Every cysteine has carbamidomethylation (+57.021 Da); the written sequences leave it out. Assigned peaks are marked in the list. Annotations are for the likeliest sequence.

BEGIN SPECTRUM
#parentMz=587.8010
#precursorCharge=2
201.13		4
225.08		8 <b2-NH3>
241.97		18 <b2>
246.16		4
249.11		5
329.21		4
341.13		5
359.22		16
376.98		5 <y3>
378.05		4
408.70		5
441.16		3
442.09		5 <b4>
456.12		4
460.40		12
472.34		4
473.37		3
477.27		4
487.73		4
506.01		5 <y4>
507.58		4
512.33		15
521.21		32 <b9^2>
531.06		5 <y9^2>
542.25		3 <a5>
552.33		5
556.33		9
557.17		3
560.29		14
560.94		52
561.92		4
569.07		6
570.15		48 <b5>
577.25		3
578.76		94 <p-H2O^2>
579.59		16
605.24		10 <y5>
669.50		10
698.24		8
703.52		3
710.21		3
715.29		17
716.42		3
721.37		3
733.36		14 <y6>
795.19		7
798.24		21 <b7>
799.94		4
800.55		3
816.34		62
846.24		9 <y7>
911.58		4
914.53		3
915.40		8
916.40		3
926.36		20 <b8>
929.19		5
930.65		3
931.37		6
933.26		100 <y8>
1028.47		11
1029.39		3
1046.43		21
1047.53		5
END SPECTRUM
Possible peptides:
1. LQSLKVEQDD: 99%
Modified residues: none | Calculated monoisotopic mass: 1173.5877 Da | Matched intensity: 49% | Cleavages seen: 9 of 9 | Protein's organism: Oryza sativa

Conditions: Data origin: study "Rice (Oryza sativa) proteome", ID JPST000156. The sample was sourced from Oryza sativa. Conditions of this sample: material: undifferentiated cultured cells; extract: tryptic digest; fraction: SCX fraction 2. Enzyme used for proteolysis: trypsin. The instrument used was LTQ Orbitrap. Fragment tolerance: 0.5 m/z.